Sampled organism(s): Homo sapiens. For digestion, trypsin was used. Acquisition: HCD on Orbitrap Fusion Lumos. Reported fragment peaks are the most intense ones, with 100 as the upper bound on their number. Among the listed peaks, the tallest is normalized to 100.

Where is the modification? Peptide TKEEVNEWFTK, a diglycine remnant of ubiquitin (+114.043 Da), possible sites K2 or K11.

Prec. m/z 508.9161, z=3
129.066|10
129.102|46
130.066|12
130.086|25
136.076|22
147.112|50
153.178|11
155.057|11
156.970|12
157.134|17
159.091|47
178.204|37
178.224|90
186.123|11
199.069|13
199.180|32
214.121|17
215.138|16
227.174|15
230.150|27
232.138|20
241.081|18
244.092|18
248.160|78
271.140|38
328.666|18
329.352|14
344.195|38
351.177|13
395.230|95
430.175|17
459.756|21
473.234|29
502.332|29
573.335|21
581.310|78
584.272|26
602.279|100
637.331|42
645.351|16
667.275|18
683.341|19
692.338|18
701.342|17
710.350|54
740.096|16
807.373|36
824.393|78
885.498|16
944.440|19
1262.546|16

K2 bears the modification, and the peptide is TK(+114.04)EEVNEWFTK. There is a fit between y3 at 395.230, y4 at 581.310 and b4 at 602.279 and K2, and none between y3 at 395.230, y4 at 581.310 and b4 at 602.279 and K11.

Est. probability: 0.99
Interpreted peaks: y1-H2O (129.10), y1-NH3 (130.09), y1 (147.11), imm(W) (159.09), y2-H2O (230.15), internal NE (244.09), y2 (248.16), b2 (344.20), b5²⁺ (351.18), y3 (395.23), internal NEW (430.18), b3 (473.23), y4 (581.31), b4-H2O (584.27), b4 (602.28), b5-H2O (683.34), y5-H2O (692.34), b5 (701.34), y5 (710.35), y6-NH3 (807.37), y6 (824.39), b7 (944.44)